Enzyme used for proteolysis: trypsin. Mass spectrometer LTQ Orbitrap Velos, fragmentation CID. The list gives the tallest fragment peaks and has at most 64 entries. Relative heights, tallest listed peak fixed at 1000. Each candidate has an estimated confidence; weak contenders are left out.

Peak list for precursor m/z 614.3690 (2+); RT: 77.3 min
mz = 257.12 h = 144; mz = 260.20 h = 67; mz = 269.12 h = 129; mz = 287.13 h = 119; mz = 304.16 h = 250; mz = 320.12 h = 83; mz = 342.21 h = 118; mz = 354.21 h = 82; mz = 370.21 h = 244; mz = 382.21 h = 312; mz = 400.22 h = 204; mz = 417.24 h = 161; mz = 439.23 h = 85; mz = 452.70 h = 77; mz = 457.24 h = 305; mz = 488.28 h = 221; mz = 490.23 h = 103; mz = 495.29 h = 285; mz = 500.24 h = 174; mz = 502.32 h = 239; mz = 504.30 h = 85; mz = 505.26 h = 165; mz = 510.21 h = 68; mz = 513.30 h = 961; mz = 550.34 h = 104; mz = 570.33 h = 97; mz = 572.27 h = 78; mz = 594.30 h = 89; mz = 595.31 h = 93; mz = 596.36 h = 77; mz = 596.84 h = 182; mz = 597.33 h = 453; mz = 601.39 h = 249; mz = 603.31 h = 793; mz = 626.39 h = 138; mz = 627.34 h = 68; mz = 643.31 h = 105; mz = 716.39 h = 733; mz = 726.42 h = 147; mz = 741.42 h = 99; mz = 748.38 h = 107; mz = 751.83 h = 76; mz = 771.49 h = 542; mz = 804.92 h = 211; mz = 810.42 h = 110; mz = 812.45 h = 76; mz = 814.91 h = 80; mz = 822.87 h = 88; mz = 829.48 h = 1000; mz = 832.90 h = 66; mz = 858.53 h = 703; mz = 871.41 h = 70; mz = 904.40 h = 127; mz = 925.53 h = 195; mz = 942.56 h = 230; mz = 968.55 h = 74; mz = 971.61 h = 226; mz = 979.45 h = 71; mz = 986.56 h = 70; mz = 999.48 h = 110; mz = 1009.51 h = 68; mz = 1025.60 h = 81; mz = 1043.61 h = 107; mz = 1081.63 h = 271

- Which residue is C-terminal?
  Lysine, i.e. K.

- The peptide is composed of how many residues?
  Length: 12 residues.

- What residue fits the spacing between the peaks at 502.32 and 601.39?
  Gap: 99.07 | Match: valine (V) | Residue mass: 99.07

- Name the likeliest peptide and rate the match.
  AGQISGIVQ(+0.98)LIK, probable

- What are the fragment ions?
  260.20 y2 +IK; 502.32 y4 +Q(+0.98)L; 601.39 y5 +V; 771.49 y7 +GI; 858.53 y8 +S; 971.61 y9 +I; 550.34 y10^2 +Q; 257.12 b3 +AGQ; 370.21 b4 +I; 457.24 b5 +S; 726.42 b8 +GIV; 1081.63 b11 +Q(+0.98)LI; 439.23 b5-18; 342.21 a4

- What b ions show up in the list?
  b3, b4, b5, b8 and b11.